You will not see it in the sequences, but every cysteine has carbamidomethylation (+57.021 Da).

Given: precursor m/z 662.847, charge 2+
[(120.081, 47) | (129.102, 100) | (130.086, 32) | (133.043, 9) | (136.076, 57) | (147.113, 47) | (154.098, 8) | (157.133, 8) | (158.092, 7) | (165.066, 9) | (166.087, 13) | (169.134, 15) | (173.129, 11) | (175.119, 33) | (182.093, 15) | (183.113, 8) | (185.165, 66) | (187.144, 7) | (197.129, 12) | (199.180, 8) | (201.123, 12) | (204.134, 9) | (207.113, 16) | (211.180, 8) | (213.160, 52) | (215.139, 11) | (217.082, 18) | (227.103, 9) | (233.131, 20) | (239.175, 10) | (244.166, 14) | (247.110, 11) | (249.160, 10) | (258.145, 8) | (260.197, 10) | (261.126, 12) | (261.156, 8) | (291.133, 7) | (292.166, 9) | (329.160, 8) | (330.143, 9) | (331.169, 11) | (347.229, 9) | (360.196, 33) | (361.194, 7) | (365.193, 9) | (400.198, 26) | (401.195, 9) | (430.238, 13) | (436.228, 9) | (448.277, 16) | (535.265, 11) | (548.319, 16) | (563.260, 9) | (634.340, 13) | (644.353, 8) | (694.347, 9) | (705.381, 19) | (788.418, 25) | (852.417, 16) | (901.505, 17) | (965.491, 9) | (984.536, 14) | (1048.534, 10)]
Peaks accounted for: 147.11 -> y1 +K, 260.20 -> y2 +I, 347.23 -> y3 +S, 448.28 -> y4 +T, 634.34 -> y6 +GE, 705.38 -> y7 +A, 852.42 -> y8 +M[Oxidation], 965.49 -> y9 +I, 213.16 -> b2 +IV, 360.20 -> b3 +M[Oxidation], 129.10 -> y1-H2O, 130.09 -> y1-NH3, 788.42 -> y8-CH4SO, 901.51 -> y9-CH4SO, 1048.53 -> y10-CH4SO, 185.17 -> a2
Plausible peptides:
#1 IVM[Oxidation]IM[Oxidation]AGETSIK: 0.99
Chemical formula: C56H101N13O19S2 | Backbone bonds with an ion: 9 of 11 | From protein: Aspartate--tRNA(Asp/Asn) ligase (aspS, Q73MC2) | Protein's organism: Treponema denticola | Residues whose order the peaks leave open: I1-V2, G7-E8

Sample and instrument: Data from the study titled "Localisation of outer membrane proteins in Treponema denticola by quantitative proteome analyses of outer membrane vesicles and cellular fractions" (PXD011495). The sample originates from Treponema denticola ATCC 35405. The sample: strain: ATCC 35405. Protein digestion was performed with trypsin. Acquired on Q Exactive with HCD.